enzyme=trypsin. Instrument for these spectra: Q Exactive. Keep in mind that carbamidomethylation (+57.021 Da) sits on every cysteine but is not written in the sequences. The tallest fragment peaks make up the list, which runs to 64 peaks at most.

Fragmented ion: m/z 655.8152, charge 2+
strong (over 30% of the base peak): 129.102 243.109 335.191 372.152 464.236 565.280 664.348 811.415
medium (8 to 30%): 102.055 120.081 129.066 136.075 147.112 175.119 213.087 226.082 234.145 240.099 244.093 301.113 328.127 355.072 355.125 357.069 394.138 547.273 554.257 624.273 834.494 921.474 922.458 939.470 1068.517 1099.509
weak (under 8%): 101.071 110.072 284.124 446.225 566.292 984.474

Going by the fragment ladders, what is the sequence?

Precursor m/z 655.8152 at 2+ works out to 1309.616 Da neutral mass.

The y ladder begins at 19.018 (water plus a proton) and is read from the C-terminus:
y1 147.112: +128.094 = K
y2 234.145: +87.033 = S
y3 335.191: +101.046 = T
y4 464.236: +129.045 = E
y5 565.280: +101.044 = T
y6 664.348: +99.068 = V
y7 811.415: +147.067 = F
y8 939.470: +128.055 = Q
y9 1068.517: +129.047 = E
What remains between the final y ion and the whole peptide (MH+)? 242.11 = possibly N + Q

b ions in order from the N-terminus, measured from a proton (1.007):
b? 129.066: +128.059 = possibly Q, or A + G
b? 243.109: +114.043 = N
b? 372.152: +129.043 = E

These singly charged ions give only part of the sequence: [128.059]NEQFVTETSK.

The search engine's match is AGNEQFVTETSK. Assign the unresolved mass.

128.059 = AG (calculated 128.059)
The whole peptide comes to 1309.615 Da, against 1309.616 measured.

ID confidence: 0.99
Peak annotations:
101.071 → a2
102.055 → immonium E
120.081 → immonium F
129.066 → b2
129.102 → y1-H2O
147.112 → y1
226.082 → b3-NH3
234.145 → y2
243.109 → b3
244.093 → int NE
301.113 → int GNE
335.191 → y3
355.125 → b4-NH3
372.152 → b4
446.225 → y4-H2O
464.236 → y4
547.273 → y5-H2O
565.280 → y5
664.348 → y6
811.415 → y7
921.474 → y8-H2O
922.458 → y8-NH3
939.470 → y8
1068.517 → y9